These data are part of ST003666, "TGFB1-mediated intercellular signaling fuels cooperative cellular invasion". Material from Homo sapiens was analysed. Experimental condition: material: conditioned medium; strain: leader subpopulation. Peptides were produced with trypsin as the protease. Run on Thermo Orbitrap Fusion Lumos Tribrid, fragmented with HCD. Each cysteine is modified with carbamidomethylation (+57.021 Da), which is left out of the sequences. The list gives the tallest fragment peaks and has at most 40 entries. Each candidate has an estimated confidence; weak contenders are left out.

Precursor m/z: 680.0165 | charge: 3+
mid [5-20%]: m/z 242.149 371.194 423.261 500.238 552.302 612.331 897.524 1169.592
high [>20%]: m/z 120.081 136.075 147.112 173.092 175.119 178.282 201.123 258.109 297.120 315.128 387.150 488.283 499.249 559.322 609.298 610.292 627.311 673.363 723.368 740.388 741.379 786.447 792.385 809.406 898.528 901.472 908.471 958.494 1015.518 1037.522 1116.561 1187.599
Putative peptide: LQQELEFLEVQEEYIK (99%)
Chemical formula: C93H144N20O31 | Calculated monoisotopic mass: 2037.0306 Da | Precursor mass error: -1.5 ppm | Intensity explained: 32% | Bond coverage: 10 of 15 | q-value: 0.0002 | Source protein: 26S proteasome regulatory subunit 6B (PSMC4, P43686) | Position in protein: 47-62 | Protein's organism: Homo sapiens
Labelled peaks: 147.112 [y1]; 423.261 [y3]; 552.302 [y4]; 809.406 [y6]; 908.471 [y7]; 1037.522 [y8]; 242.149 [b2]; 499.249 [b4]; 612.331 [b5]; 741.379 [b6]; 792.385 [y6-NH3]; 723.368 [b6-H2O]; 371.194 [QEL internal]; 387.150 [QEE internal]; 120.081 [imm(F)]; 136.075 [imm(Y)]
Likely co-fragmented peptide: EANLQALIATGGDINAAIER/3 at m/z 680.69, with 175.119 [y1]; 315.128 [b3]; 488.283 [y4]; 559.322 [y5]; 627.311 [b6]; 673.363 [y6]; 740.388 [b7]; 786.447 [y7]; 901.472 [y8]; 958.494 [y9]; 1015.518 [y10]; 1116.561 [y11]; 1187.599 [y12]